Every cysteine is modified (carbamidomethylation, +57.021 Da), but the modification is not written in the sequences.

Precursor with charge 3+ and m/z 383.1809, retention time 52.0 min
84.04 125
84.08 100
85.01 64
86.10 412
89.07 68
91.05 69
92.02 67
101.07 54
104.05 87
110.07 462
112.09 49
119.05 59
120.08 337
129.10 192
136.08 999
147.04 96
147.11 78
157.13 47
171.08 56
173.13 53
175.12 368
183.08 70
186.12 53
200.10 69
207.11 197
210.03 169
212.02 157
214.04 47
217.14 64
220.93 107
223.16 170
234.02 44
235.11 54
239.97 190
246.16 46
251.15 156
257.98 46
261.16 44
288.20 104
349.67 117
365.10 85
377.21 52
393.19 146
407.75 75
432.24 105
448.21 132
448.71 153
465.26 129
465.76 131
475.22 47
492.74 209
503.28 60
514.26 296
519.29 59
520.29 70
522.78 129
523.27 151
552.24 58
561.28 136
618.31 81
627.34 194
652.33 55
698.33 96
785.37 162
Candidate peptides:
1) YAQSHEWAR | 99%
Molecular formula: C51H70N16O15
Theoretical neutral mass: 1146.5207 Da
Mass error: +0.2 ppm
Explained intensity: 42%
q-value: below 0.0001
Protein match: Glycine cleavage system H protein 2 (gcvH2, Q9HTX6)
Residues whose order the peaks leave open: none
Peak annotations: 175.12 y1+, 246.16 y2+, 432.24 y3+, 561.28 y4+, 698.33 y5+, 349.67 y5++, 785.37 y6+, 393.19 y6++, 492.74 y8++, 235.11 b2+, 448.21 y7-H2O++, 448.71 y7-NH3++, 207.11 a2+, 84.04 imm. E-H2O, 101.07 imm. Q, 110.07 imm. H, 112.09 imm. R-NH3, 136.08 imm. Y

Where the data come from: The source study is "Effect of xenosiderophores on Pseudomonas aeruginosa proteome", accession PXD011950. Organism of origin: Pseudomonas aeruginosa PAO1. Enzymatic digestion was performed using trypsin. These spectra were measured on Q Exactive.